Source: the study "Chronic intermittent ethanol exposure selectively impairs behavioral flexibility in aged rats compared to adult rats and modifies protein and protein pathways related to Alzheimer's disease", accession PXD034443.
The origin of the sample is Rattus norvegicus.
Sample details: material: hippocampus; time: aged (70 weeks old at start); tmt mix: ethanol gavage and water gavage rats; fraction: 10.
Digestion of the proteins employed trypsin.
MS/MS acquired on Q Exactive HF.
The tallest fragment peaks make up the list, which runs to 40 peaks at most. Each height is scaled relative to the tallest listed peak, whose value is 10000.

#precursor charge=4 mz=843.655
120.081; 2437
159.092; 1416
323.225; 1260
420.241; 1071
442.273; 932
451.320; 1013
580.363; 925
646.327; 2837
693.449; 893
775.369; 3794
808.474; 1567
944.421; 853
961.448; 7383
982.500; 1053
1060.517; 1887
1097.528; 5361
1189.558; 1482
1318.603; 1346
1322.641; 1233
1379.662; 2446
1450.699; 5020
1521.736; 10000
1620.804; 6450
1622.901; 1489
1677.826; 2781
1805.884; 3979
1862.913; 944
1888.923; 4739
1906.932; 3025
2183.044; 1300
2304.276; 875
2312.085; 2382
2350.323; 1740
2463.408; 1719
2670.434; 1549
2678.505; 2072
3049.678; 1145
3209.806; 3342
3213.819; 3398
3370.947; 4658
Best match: (tmtpro)-DHGRPDDPQGAAVGQTFEEVWENTQQR
Match confidence: 0.99
Other candidates: none
Modified residues: a TMTpro tag on the N-terminus
Elemental formula: C137[13C]7H216N42[15N]2O50
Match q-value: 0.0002
Residues the ladder does not order: H2-D6, P8-Q9, N23-R27
Annotation: 1521.736 [b12]; 961.448 [y7]; 1620.804 [b13]; 1097.528 [b7]; 1450.699 [b11]; 1888.923 [b16-18]; 1805.884 [b15]; 775.369 [y6]; 1906.932 [b16]; 646.327 [y5]; 1677.826 [b14]; 1379.662 [b10]; 120.081 [Imm-F]; 2312.085 [b19]; 1060.517 [y8]; 1189.558 [y9]; 159.092 [Imm-W]; 1318.603 [y10]; 2183.044 [b18]; 1322.641 [b9]; 420.241 [b1]; 982.500 [b6]; 944.421 [y7-17]